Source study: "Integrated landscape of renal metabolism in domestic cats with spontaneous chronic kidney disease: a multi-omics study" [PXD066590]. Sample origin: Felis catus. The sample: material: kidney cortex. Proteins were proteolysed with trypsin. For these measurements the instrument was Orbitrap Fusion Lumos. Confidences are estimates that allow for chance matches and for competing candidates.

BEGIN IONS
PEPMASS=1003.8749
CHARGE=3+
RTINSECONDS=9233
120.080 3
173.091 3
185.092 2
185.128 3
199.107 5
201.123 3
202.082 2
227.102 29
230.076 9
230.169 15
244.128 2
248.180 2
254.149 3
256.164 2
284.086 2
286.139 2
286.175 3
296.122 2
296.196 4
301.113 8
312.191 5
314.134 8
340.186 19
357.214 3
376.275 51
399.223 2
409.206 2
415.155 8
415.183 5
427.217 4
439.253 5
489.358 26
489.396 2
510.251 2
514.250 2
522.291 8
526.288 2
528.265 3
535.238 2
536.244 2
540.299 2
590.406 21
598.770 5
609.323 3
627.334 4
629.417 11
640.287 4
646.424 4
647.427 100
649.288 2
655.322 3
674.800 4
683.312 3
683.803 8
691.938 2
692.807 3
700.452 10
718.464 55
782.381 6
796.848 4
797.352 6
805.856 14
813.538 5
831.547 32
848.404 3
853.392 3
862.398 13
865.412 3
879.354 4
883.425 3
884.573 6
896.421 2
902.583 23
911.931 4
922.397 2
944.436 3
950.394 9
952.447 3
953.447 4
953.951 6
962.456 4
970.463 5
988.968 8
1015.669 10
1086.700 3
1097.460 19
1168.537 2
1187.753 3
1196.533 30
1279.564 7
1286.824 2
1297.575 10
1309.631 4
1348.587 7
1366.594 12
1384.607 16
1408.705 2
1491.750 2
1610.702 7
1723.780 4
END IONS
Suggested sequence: NDANPETHAFVTSPEIVTALAIAGTLK(+229.16)
Conf.: 99%
Modifications: a TMT 6/10/11-plex tag on K27
Precursor error: +0.2 ppm
Share of listed intensity explained: 88%
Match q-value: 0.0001
Precursor neutral mass: 3008.603 Da
Residues the ladder does not order: N1-D2, P5-H8, P14-E15
Identified fragments:
120.080  imm F
173.091  int(TA)
185.092  int(SP)
185.128  int(AL)
199.107  int(PE-CO)
201.123  int(VT)
202.082  a2
227.102  int(PE)
230.076  b2
230.169  tag ion
256.164  int(ALA)
284.086  b3-NH3
286.139  int(TSP)
286.175  int(TAL)
296.122  int(SPE-H2O)
301.113  b3
314.134  int(SPE)
340.186  int(PEI)
357.214  int(TALA)
376.275  y1
415.155  b4
415.183  int(TSPE)
427.217  int(SPEI)
439.253  int(PEIV)
489.358  y2
536.244  int(PETHA)
540.299  int(PEIVT)
590.406  y3
598.770  b11^2+
629.417  y4-H2O
640.287  b12-H2O^2+
647.427  y4
649.288  b12^2+
683.312  int(PETHAF)
683.803  b13-H2O^2+
691.938  y12-NH3^2+
692.807  b13^2+
700.452  y12^2+
718.464  y5
796.848  b15-H2O^2+
797.352  b15-H2O^2+ 13C
805.856  b15^2+
813.538  y6-H2O
831.547  y6
853.392  b16-H2O^2+
862.398  b16^2+
879.354  b8
884.573  y7-H2O
902.583  y7
911.931  b17^2+
922.397  a9
950.394  b9
953.447  b18-H2O^2+
953.951  b18-H2O^2+ 13C
962.456  b18^2+
988.968  b19-H2O^2+
1015.669  y8
1086.700  y9
1097.460  b10
1168.537  a11
1187.753  y10
1196.533  b11
1279.564  b12-H2O
1286.824  y11
1297.575  b12
1366.594  b13-H2O
1384.607  b13
1610.702  b15
1723.780  b16